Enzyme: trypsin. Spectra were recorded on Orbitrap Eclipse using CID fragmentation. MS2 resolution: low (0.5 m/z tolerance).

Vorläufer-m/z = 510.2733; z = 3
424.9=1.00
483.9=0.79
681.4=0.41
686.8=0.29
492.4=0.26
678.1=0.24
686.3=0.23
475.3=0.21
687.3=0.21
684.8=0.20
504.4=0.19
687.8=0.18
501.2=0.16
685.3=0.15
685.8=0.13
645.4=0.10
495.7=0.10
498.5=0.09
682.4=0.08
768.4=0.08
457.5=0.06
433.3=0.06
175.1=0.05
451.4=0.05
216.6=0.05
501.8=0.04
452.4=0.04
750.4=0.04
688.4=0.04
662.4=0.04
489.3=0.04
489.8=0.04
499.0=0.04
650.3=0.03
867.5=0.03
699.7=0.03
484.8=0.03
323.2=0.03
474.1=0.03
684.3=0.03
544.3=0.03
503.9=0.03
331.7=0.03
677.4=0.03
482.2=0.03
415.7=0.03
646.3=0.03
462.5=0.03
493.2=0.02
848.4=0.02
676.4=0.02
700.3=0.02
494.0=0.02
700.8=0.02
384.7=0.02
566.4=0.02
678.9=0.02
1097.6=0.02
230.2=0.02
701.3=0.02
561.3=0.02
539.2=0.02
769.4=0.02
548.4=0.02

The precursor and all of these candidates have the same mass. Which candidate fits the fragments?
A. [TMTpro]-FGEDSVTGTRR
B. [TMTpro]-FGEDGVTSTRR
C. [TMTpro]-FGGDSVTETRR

Chosen: C ([TMTpro]-FGGDSVTETRR).

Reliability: 99%
Fragment ions:
y7^2: 424.9
b4: 681.4
b10^2: 678.1
p-H2O^3: 504.4
y5-NH3: 645.4
b4 iso1: 682.4
b5: 768.4
y1: 175.1
b5-H2O: 750.4
y5: 662.4
b6: 867.5
y4-NH3: 544.3
y5^2: 331.7
y8^2: 482.2
y5-NH3 iso1: 646.3
y7: 848.4
b5^2: 384.7
b3: 566.4
b8: 1097.6
y4: 561.3
b5 iso1: 769.4